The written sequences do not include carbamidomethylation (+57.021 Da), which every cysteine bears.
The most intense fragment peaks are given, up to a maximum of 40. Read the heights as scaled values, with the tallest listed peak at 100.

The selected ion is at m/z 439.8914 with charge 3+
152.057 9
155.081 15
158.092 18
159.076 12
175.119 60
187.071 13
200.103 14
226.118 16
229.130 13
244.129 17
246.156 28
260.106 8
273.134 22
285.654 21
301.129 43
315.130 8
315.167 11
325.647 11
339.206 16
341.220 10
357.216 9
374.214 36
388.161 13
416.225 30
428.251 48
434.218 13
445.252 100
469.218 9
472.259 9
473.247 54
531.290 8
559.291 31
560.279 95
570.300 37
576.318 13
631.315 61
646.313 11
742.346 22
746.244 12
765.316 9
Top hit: DKIAMQADAQAR, probability 0.99
Calculated mass: 1316.6507 Da
Precursor error: +1.3 ppm
Explained intensity: 65%
Cleavages seen: 10 of 11
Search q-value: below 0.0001
Protein match: phosphoenolpyruvate--protein phosphotransferase (SPO3034, Q5LP18)
Taxon: Ruegeria pomeroyi
Observed mass: 1316.652 Da
Labelled peaks:
y1+ +R: 175.119
y2+ +A: 246.156
y3+ +Q: 374.214
y4+ +A: 445.252
y5+ +D: 560.279
y6+ +A: 631.315
b2+ +DK: 244.129
b3+ +I: 357.216
b4+ +A: 428.251
b5+ +M: 559.291
y1-NH3+: 158.092
y2-NH3+: 229.130
y7-NH3+: 742.346
b2-H2O+: 226.118
b3-H2O+: 339.206
precursor-NH3+++: 434.218
internal-AD-CO: 159.076
internal-AD: 187.071
internal-QA: 200.103
internal-MQ: 260.106
internal-QAD: 315.130

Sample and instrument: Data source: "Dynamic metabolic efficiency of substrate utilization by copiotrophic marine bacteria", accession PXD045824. Species listed for the study: Alteromonas macleodii and Ruegeria pomeroyi DSS-3. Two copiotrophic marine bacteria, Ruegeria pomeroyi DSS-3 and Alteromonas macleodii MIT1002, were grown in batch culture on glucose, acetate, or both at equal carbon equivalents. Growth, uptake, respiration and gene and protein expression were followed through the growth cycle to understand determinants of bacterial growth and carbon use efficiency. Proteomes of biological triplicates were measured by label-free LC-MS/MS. Conditions of this sample: strain: DSS-3; material: cells; medium: glucose + acetate. The protease here was trypsin. The peptides were measured on Orbitrap Fusion.